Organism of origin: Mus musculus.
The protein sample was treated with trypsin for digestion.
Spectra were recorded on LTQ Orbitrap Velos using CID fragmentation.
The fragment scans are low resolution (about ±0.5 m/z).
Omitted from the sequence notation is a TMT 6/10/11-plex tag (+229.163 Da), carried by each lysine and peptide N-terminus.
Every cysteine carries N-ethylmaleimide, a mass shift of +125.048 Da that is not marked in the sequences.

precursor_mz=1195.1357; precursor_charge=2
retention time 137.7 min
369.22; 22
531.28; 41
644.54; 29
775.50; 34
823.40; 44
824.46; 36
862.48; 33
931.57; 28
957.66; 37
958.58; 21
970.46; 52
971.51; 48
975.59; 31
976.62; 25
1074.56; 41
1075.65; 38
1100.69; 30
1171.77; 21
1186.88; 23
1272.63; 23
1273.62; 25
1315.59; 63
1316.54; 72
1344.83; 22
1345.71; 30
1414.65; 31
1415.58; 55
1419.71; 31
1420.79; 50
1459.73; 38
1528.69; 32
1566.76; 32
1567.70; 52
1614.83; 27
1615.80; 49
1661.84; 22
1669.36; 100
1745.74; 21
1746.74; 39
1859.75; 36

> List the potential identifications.
TSLIMSLVSEEFPEEVPPR [99%]

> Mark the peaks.
369.22 [y3], 531.28 [b3], 644.54 [b4], 775.50 [b5], 823.40 [y7], 862.48 [b6], 970.46 [y8], 975.59 [b7], 1074.56 [b8], 1186.88 [precursor-17^2], 1272.63 [b10-18], 1273.62 [b10-17], 1315.59 [y11], 1414.65 [y12], 1419.71 [b11], 1566.76 [b12], 1614.83 [y14], 1745.74 [y15]

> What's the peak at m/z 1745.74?
The m/z 1745.74 peak is y15, meaning the last 15 residues (MSLVSEEFPEEVPPR), charge 1+.